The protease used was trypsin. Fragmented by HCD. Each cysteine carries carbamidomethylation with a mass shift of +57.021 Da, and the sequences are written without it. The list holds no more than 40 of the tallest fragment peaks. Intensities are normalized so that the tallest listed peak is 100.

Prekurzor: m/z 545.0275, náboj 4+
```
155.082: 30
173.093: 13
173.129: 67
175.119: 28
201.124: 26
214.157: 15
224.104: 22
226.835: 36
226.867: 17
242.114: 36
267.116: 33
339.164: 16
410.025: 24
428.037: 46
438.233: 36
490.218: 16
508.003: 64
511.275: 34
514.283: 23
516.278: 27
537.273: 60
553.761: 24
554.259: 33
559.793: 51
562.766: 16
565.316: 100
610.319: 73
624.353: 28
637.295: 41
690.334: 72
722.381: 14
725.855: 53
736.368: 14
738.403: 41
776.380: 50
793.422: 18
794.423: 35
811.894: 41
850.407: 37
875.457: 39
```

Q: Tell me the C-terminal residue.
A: R (arginine).

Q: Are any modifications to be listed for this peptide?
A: No modifications to list.

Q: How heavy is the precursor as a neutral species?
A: 2176.081 Da, the result of (m/z minus 1.00728) times 4.

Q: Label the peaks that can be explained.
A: 155.082 b2 | 173.093 AT internal | 173.129 SI-CO internal | 175.119 y1 | 201.124 SI internal | 224.104 b3-H2O | 242.114 b3 | 438.233 y8^2+ | 511.275 y5 | 516.278 y10^2+ | 559.793 y11^2+ | 610.319 y12^2+ | 624.353 y6 | 690.334 y13^2+ | 725.855 y14^2+ | 738.403 y7 | 776.380 y15^2+ | 811.894 y16^2+ | 875.457 y8

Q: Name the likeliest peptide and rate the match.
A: GPSISIATACTSGVHNIGHAAR - 99%

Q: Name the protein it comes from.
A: 3-oxoacyl-[acyl-carrier-protein] synthase 2 (fabF, P0AAI7), residues 155 to 176.

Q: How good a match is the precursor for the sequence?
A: Theoretical m/z = 545.0275, thus error = +0.1 ppm.

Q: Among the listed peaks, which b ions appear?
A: b2 and b3.